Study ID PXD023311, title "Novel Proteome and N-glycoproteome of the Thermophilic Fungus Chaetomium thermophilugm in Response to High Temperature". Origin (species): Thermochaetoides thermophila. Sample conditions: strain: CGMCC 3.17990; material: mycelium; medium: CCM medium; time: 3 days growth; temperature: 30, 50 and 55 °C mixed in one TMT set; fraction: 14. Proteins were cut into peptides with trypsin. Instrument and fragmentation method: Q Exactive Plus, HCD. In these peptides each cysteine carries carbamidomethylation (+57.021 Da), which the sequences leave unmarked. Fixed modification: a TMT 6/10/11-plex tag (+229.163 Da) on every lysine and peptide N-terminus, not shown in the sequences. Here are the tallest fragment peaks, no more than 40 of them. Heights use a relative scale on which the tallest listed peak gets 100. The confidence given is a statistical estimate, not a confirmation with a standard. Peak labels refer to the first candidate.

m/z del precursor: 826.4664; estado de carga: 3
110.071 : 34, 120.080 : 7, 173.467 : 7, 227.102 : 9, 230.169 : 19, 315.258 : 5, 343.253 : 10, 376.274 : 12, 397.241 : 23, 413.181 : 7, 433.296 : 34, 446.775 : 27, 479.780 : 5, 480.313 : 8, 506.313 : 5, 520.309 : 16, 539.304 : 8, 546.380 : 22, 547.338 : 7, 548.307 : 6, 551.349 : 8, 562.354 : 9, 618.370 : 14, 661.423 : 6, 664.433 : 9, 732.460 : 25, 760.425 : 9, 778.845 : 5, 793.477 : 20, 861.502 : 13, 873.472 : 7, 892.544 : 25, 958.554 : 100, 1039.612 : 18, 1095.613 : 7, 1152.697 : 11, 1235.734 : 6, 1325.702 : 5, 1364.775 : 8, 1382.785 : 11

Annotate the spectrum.
110.071: H immonium
120.080: F immonium
227.102: int(PE)
230.169: cleaved tag
315.258: a1
343.253: b1
376.274: y1
397.241: b5(2+)
413.181: int(PEW)
433.296: y2
446.775: b6(2+)
479.780: y6(2+)
480.313: b2
520.309: b7(2+)
539.304: y7-H2O(2+)
546.380: y3
548.307: y7(2+)
551.349: b3
618.370: b9-H2O(2+)
664.433: b4
732.460: y4
760.425: b11(2+)
793.477: b5
861.502: y5
873.472: b13(2+)
892.544: b6
958.554: y6
1039.612: b7
1095.613: y7
1152.697: b8
1235.734: b9-H2O
1325.702: y9
1364.775: b10-H2O
1382.785: b10

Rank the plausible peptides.
LHALEVFLTEHPEWIGK, probability 99%

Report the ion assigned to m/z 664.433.
At m/z 664.433 the ion is b4, which denotes the first 4 residues (LHAL), charge 1+.